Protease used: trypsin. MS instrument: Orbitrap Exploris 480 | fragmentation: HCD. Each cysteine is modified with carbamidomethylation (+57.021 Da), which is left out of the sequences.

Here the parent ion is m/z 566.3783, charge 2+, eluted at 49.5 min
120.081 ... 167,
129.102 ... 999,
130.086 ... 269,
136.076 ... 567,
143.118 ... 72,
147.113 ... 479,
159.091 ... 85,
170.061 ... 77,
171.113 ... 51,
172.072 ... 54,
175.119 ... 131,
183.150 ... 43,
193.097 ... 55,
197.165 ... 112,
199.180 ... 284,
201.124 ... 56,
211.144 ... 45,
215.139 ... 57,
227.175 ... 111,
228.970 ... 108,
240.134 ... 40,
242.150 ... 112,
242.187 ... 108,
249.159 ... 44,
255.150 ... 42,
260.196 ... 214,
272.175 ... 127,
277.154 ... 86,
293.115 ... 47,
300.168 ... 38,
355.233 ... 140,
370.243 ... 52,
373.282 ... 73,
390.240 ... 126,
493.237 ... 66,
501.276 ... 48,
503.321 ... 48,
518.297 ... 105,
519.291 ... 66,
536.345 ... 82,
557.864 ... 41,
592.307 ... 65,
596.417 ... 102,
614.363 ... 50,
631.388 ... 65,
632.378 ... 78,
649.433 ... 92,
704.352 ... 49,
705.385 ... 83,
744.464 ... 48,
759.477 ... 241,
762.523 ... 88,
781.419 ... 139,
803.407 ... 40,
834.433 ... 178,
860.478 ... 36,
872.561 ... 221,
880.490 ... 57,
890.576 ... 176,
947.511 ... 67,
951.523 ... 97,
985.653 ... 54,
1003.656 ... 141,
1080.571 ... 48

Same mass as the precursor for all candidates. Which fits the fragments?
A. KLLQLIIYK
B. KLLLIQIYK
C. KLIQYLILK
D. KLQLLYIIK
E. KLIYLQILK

Choice D, KLQLLYIIK.

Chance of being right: 0.99
Peak annotations:
* 129.102 = y1-H2O
* 130.086 = y1-NH3
* 136.076 = Imm-Y
* 147.113 = y1
* 242.187 = b2
* 260.196 = y2
* 355.233 = int(LQL)
* 370.243 = b3
* 373.282 = y3
* 390.240 = int(LLY)
* 503.321 = int(LLYI)
* 518.297 = int(QLLY)
* 536.345 = y4
* 557.864 = precursor-NH3^2
* 596.417 = b5
* 649.433 = y5
* 759.477 = b6
* 762.523 = y6
* 872.561 = b7
* 890.576 = y7
* 985.653 = b8
* 1003.656 = y8
Likely interfering peptide: WLEIVSGSSR [z=2] - y1 175.119, b2 300.168, y5 493.237, y6 592.307, y7 705.385, y8 834.433, y9 947.511